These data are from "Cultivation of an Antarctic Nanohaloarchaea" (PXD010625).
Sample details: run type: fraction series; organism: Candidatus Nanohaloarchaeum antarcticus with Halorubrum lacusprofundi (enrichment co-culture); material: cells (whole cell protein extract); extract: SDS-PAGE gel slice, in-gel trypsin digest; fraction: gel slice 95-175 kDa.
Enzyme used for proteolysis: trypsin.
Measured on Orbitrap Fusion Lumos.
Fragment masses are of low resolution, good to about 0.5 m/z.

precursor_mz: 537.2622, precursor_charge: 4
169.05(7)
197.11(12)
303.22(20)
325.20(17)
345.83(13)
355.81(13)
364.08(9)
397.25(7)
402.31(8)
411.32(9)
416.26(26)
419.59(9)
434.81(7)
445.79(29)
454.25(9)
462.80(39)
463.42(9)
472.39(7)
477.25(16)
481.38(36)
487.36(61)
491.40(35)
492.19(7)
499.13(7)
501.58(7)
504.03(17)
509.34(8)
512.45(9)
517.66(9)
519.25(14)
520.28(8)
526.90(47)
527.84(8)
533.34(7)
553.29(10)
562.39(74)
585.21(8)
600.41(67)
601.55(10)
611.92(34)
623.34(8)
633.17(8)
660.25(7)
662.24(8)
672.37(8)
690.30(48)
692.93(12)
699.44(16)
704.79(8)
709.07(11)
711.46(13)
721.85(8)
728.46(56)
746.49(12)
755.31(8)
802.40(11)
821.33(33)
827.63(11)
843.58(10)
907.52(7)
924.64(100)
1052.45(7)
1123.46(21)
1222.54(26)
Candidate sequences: {"HHADGDGMC(cam)AAVPVQIALQR": "99%"}
PTMs: carbamidomethylation on C9; Elemental formula: C89H144N30O28S2; Precursor error: -0.5 ppm; Matched intensity: 67%; Backbone bonds with an ion: 14 of 19; Measured neutral mass: 2145.020 Da; Order not shown by the fragments: H1-D4, G5-D6, Q19-R20
Peak assignments:
303.22 → y2
345.83 → b7(2+)
411.32 → b8(2+)
416.26 → y3
462.80 → y8(2+)
487.36 → y4
491.40 → b9(2+)
512.45 → y9(2+)
526.90 → b10(2+)
553.29 → b11-H2O(2+)
562.39 → b11(2+)
600.41 → y5
601.55 → y5 13C
611.92 → b12(2+)
633.17 → b6
660.25 → b13(2+)
672.37 → b7-H2O
690.30 → b7
711.46 → y6-NH3
728.46 → y6
821.33 → b8
827.63 → y7
843.58 → y16(2+)
907.52 → y8-NH3
924.64 → y8
1052.45 → b10
1123.46 → b11
1222.54 → b12